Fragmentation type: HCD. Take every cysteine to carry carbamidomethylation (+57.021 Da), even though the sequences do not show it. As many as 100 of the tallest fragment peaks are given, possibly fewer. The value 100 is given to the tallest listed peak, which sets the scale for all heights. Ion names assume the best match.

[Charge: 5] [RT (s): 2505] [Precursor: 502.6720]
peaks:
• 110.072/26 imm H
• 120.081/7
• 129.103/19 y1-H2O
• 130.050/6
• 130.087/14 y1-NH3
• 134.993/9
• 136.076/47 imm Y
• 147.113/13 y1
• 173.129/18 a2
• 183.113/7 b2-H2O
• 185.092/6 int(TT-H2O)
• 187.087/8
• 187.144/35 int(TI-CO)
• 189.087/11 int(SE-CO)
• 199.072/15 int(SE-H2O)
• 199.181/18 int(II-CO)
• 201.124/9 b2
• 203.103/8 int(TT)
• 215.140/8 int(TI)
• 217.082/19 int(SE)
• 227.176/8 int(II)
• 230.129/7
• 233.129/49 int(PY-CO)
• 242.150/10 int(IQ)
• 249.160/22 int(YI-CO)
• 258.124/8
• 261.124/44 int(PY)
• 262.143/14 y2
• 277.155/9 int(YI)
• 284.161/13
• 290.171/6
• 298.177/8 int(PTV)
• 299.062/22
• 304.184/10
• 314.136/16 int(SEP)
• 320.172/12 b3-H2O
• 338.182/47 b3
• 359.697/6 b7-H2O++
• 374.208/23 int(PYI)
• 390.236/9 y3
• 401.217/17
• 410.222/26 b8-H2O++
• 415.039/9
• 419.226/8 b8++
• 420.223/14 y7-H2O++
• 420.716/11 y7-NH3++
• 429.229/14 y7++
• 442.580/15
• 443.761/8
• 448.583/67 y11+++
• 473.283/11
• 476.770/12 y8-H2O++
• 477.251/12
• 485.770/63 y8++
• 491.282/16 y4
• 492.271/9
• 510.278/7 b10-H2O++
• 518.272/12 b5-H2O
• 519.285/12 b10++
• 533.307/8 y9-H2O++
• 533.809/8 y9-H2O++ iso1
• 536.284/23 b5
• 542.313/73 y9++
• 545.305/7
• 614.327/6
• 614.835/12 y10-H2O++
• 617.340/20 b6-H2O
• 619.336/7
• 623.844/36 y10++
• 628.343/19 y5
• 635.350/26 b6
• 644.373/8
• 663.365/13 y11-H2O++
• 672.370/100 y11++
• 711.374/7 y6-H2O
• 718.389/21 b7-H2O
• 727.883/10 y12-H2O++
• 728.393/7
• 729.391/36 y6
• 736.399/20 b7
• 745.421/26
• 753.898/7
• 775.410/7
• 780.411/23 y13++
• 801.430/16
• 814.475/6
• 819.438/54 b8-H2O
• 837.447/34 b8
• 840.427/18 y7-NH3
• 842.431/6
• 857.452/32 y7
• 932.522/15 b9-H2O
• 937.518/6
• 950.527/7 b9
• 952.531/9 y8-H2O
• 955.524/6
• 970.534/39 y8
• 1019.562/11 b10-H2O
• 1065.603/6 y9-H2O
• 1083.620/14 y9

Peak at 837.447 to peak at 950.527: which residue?
That is a gap of 113.080, so it matches leucine or isoleucine (L/I) (residue mass 113.084).

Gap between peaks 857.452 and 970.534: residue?
Delta = 113.082; match: leucine or isoleucine (L/I) (residue mass 113.084).

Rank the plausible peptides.
1) SLHPTVTTISEPYIIQTHTKDK, probability 99%

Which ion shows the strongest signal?
What appears at m/z 672.370 is y11++, namely the last 11 residues (PYIIQTHTKDK), charge 2+.

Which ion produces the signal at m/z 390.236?
Assignment for m/z 390.236: y3, i.e. the last 3 residues (KDK), charge 1+.

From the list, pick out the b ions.
b2, b3, b5, b6, b7, b8, b9 and b10.

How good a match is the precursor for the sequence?
theoretical_mz=502.6718; error=+0.5 ppm.